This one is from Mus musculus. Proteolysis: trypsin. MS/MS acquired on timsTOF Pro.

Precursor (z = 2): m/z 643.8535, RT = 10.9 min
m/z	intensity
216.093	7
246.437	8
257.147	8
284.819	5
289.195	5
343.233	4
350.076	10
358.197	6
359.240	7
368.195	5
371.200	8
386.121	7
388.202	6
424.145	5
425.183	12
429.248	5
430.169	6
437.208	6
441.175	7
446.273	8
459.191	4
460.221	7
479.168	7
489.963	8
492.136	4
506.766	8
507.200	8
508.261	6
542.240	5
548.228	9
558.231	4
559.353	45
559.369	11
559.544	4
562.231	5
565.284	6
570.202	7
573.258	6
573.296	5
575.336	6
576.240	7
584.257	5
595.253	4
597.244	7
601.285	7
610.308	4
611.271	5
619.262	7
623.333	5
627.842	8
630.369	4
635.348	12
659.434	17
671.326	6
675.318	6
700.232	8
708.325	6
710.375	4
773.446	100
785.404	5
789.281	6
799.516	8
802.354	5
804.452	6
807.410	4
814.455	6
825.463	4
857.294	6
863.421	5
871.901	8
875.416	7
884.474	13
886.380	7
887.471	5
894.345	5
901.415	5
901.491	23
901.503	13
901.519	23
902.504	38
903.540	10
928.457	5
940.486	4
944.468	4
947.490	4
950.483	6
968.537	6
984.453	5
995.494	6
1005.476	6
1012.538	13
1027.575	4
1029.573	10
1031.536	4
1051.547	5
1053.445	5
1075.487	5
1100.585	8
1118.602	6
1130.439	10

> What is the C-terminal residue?
The residue is arginine (R).

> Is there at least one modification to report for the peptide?
No reportable modification.

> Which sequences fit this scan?
GLSQQDVISALR - very high

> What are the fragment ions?
mz,ion
359.240,y3
368.195,b4-H2O
429.248,y4-NH3
446.273,y4
506.766,y9-NH3++
559.353,y5
611.271,b6-H2O
635.348,precursor-NH3++
773.446,y7
884.474,y8-NH3
901.503,y8
928.457,b9
1012.538,y9-NH3
1029.573,y9

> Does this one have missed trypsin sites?
Missed cleavages: none.